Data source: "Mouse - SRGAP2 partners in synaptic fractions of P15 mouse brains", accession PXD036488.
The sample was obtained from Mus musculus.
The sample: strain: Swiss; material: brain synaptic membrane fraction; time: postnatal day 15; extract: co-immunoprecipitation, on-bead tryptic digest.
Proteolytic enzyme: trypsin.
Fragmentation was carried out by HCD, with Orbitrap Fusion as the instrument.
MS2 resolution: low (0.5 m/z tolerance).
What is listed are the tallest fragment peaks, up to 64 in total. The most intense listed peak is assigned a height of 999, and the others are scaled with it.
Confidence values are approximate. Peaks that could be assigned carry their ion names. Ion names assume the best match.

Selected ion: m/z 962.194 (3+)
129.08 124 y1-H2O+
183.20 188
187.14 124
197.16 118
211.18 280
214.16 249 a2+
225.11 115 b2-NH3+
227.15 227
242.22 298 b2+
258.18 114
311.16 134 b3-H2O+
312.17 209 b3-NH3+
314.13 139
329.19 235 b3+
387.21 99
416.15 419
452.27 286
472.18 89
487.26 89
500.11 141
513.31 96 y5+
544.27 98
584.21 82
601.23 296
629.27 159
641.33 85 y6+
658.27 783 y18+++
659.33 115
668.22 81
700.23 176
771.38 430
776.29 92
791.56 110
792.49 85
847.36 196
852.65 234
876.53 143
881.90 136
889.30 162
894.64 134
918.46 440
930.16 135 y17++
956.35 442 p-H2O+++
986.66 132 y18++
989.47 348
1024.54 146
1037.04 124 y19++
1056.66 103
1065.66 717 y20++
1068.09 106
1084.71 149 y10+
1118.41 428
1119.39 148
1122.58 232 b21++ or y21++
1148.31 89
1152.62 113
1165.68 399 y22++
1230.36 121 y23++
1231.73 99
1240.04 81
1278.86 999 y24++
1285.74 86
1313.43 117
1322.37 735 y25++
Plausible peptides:
1. QLSPESLGTLQFGELSLGKEEKGPLVK (90%)
Modifications: none | Formula: C129H214N32O42 | Share of listed intensity explained: 47% | Organism: Mus musculus | Measured neutral mass: 2883.560 Da | Residues the ladder does not order: Q1-L2, S6-L7, Q11-L17, G18-E21, G23-K27